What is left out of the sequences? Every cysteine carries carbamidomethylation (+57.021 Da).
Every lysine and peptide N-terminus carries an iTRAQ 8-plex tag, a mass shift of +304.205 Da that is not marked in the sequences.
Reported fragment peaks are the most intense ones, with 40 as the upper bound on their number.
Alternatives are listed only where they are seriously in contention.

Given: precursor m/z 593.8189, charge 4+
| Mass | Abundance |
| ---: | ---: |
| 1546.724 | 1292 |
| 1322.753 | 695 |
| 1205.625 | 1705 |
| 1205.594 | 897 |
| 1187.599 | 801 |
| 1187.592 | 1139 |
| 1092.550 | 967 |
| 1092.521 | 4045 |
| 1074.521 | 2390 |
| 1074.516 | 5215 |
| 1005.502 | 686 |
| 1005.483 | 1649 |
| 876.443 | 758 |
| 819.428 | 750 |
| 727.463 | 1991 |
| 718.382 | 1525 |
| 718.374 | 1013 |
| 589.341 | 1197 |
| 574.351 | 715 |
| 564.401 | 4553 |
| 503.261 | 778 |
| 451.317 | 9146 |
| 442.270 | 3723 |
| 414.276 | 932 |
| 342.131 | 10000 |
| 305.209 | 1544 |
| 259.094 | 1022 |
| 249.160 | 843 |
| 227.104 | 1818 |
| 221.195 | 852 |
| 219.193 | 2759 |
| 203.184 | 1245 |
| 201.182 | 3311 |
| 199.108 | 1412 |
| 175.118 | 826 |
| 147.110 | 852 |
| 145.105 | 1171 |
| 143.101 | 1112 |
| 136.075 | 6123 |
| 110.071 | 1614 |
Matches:
1. HFETGESLPEDVYLK (confidence 0.99)
Molecular formula: C94[13C]14H166N24[15N]2O33 | Monoisotopic mass: 2371.2521 Da | Precursor error: -2.4 ppm | Backbone bonds with an ion: 12 of 14 | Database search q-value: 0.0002 | Precursor neutral mass: 2371.246 Da
Peak annotations: 451.317 = y1, 564.401 = y2, 727.463 = y3, 442.270 = b1, 589.341 = b2, 718.382 = b3, 819.428 = b4, 876.443 = b5, 1005.502 = b6, 1092.521 = b7, 1205.625 = b8, 1546.724 = b11, 1074.516 = b7-H2O, 1187.599 = b8-H2O, 414.276 = a1, 199.108 = internal-PE-CO, 227.104 = internal-PE, 342.131 = internal-PED, 110.071 = immonium H, 136.075 = immonium Y, 305.209 = whole tag

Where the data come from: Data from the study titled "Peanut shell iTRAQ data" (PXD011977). The biological material was derived from Arachis hypogaea. Sample conditions: run type: fraction series; material: shell; extract: high-pH reversed-phase peptide fraction; itraq channels: mixed treatment conditions. Protease: trypsin. Measured on TripleTOF 5600.